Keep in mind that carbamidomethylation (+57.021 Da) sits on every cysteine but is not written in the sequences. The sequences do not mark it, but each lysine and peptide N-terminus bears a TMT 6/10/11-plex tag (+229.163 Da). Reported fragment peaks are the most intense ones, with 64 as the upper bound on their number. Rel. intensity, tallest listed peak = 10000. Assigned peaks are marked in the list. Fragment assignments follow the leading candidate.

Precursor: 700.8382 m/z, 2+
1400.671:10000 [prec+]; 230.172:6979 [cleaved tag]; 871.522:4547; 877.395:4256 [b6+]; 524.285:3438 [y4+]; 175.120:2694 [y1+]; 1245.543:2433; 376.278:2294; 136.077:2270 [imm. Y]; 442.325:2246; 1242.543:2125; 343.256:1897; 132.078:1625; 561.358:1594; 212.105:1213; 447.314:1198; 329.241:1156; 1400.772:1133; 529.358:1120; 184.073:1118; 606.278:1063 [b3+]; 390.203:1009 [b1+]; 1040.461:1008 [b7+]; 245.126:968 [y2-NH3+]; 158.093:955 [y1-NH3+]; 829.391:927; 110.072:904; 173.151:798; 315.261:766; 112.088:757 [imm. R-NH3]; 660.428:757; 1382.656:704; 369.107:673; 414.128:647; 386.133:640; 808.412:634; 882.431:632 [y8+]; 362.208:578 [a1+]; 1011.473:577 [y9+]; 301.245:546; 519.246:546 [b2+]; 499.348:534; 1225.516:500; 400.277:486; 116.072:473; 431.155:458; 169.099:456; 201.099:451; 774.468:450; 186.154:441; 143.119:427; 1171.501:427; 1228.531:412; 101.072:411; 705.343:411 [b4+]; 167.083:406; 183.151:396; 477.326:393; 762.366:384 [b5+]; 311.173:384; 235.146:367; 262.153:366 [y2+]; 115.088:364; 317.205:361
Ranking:
1) CESVGDYVSR (near certain)
Calculated monoisotopic mass: 1399.6605 Da | Intensity explained: 48% | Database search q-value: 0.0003 | Species: Cupriavidus necator | Residues the ladder does not order: none

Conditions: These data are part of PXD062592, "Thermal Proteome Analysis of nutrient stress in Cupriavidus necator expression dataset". This sample is of Cupriavidus necator H16 origin. Sample conditions: strain: H16; material: cells. The sample was digested using trypsin. Which instrument? Q Exactive. Charge deconvolution was applied to those fragments whose charge was readable.